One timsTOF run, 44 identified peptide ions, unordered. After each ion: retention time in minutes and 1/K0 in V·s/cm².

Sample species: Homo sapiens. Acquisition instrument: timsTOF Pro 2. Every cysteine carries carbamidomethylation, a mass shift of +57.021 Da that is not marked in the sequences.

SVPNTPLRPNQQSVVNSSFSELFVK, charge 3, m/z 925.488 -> 1/K0 1.023, RT 80.8 min
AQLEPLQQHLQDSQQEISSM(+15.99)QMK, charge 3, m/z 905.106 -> 1/K0 1.019, RT 61.7 min
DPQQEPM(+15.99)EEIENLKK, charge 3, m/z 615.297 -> 1/K0 0.877, RT 51.0 min
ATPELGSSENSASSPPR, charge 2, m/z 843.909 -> 1/K0 1.115, RT 38.9 min
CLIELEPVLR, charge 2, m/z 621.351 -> 1/K0 0.954, RT 80.0 min
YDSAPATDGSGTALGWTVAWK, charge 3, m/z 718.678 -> 1/K0 0.999, RT 82.2 min
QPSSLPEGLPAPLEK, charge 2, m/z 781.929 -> 1/K0 1.074, RT 69.3 min
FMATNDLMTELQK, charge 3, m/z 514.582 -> 1/K0 0.815, RT 75.1 min
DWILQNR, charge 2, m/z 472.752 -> 1/K0 0.839, RT 59.1 min
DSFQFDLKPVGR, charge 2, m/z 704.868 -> 1/K0 1.013, RT 66.2 min
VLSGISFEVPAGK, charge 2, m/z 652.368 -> 1/K0 0.975, RT 71.4 min
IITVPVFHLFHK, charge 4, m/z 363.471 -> 1/K0 0.754, RT 78.3 min
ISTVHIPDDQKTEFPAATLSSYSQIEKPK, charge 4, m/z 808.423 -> 1/K0 1.118, RT 69.6 min
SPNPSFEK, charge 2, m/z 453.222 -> 1/K0 0.819, RT 35.9 min
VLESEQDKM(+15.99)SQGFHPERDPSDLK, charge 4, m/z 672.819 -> 1/K0 0.954, RT 41.7 min
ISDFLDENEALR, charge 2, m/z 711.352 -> 1/K0 1.012, RT 68.7 min
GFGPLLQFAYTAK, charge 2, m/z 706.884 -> 1/K0 1.009, RT 86.8 min
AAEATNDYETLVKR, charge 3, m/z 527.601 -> 1/K0 0.851, RT 46.3 min
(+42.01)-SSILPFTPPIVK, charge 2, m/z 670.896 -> 1/K0 0.979, RT 100.8 min
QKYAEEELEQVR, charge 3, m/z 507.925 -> 1/K0 0.835, RT 43.0 min
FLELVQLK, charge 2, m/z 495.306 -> 1/K0 0.864, RT 76.0 min
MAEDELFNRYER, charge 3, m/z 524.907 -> 1/K0 0.824, RT 56.6 min
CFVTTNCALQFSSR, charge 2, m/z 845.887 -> 1/K0 1.092, RT 65.5 min
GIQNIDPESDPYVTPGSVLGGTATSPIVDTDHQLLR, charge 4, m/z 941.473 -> 1/K0 1.139, RT 89.3 min
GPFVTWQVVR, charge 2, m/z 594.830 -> 1/K0 0.942, RT 72.6 min
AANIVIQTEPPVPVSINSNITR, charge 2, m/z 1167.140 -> 1/K0 1.279, RT 81.1 min
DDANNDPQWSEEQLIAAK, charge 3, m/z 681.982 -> 1/K0 0.937, RT 68.9 min
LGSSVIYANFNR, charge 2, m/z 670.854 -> 1/K0 0.993, RT 61.8 min
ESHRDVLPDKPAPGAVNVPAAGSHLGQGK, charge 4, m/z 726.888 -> 1/K0 1.048, RT 50.3 min
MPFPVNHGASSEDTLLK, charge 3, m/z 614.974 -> 1/K0 0.874, RT 62.5 min
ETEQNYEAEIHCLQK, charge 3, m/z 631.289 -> 1/K0 0.921, RT 52.0 min
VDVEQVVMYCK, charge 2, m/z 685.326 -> 1/K0 0.996, RT 65.1 min
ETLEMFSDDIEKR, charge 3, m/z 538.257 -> 1/K0 0.819, RT 63.3 min
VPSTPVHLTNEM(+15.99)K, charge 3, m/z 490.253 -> 1/K0 0.851, RT 40.5 min
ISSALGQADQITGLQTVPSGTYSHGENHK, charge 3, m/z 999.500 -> 1/K0 1.117, RT 61.7 min
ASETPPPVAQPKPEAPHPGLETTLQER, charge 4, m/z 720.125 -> 1/K0 1.003, RT 56.3 min
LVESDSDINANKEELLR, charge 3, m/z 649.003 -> 1/K0 0.931, RT 55.7 min
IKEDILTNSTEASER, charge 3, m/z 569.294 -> 1/K0 0.858, RT 45.2 min
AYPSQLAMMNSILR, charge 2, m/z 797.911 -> 1/K0 1.079, RT 84.1 min
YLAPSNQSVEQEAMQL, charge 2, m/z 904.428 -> 1/K0 1.112, RT 78.3 min
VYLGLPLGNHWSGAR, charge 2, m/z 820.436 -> 1/K0 1.115, RT 72.8 min
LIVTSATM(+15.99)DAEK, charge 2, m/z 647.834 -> 1/K0 1.013, RT 43.8 min
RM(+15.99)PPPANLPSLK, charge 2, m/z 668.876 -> 1/K0 1.005, RT 45.1 min
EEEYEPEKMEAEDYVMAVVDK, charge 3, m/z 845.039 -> 1/K0 0.972, RT 81.3 min